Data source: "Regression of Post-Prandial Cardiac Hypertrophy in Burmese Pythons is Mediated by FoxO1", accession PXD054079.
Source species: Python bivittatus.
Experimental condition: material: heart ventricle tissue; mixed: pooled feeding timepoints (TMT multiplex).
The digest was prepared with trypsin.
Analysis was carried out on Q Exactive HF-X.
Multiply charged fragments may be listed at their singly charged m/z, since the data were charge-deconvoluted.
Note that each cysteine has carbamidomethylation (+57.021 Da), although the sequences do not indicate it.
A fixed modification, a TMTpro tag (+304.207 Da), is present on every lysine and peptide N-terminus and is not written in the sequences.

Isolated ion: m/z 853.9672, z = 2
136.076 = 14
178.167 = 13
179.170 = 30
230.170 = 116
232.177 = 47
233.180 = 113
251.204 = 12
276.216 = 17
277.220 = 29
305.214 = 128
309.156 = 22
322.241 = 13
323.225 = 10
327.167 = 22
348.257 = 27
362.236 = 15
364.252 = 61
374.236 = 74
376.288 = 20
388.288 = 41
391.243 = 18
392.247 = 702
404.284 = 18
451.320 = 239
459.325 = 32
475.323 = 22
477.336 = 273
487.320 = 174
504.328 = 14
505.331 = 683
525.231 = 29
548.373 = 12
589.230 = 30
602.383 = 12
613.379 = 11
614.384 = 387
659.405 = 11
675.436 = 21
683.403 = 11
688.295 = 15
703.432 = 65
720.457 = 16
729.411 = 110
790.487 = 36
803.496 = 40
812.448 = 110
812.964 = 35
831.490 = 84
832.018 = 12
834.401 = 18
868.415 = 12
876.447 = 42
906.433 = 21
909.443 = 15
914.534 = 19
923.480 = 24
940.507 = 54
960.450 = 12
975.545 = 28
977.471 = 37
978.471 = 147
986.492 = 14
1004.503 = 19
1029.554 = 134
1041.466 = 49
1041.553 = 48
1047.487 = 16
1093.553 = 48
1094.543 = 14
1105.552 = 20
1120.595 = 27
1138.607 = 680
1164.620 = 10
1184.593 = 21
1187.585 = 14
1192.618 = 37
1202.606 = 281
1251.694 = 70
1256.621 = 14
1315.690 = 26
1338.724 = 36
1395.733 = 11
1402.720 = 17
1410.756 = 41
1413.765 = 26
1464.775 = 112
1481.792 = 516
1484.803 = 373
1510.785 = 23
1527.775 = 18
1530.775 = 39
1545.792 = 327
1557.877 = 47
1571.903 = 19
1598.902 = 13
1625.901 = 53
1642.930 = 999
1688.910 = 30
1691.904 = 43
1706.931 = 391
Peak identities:
mz,ion
451.320,y1
614.384,y2
729.411,y3
876.447,y4
1004.503,y5
1105.552,y6
1202.606,y7
1315.690,y8
392.247,b1
505.331,b2
602.383,b3
703.432,b4
831.490,b5
1093.553,b7
1256.621,b8
812.448,y4-CH4SO
940.507,y5-CH4SO
986.492,y5-H2O
1041.553,y6-CH4SO
1138.607,y7-CH4SO
1184.593,y7-H2O
1251.694,y8-CH4SO
487.320,b2-H2O
1029.554,b7-CH4SO
1192.618,b8-CH4SO
364.252,a1
477.336,a2
675.436,a4
803.496,a5
1706.931,parent
309.156,internal PTQ-H2O
327.167,internal PTQ
589.230,internal PTQM[Oxidation]D
136.076,imm Y
305.214,cleaved tag
Top hit: SIPTQM[Oxidation]DYK, secure
Elemental formula: C63[13C]14H125N13[15N]4O23S
Cleavages seen: 8 of 8
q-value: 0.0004